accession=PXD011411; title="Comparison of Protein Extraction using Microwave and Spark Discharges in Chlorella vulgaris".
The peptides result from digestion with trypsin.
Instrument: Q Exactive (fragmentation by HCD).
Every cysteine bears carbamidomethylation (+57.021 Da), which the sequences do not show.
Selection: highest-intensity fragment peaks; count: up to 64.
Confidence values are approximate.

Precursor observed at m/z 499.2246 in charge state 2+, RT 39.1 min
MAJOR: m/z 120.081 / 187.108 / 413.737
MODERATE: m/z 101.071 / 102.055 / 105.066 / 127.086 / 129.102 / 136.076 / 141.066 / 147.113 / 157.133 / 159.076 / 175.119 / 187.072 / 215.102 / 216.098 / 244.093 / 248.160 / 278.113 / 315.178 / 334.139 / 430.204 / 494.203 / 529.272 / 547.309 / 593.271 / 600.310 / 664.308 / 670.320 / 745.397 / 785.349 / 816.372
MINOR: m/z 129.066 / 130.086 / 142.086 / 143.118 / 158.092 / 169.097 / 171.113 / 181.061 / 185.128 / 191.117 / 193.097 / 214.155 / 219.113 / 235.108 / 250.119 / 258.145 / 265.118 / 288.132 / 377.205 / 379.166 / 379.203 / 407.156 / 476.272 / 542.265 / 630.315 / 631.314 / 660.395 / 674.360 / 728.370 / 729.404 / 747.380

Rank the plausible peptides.
ADFAVDM(ox)GR
Chance of being right: 99%

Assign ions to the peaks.
mz,ion
120.081,F immonium
158.092,y1-17
159.076,a2
175.119,y1
187.072,b2
288.132,y5-18^2
315.178,y3-64
334.139,b3
430.204,y4-64
494.203,y4
529.272,y5-64
593.271,y5
600.310,y6-64
664.308,y6
747.380,y7-64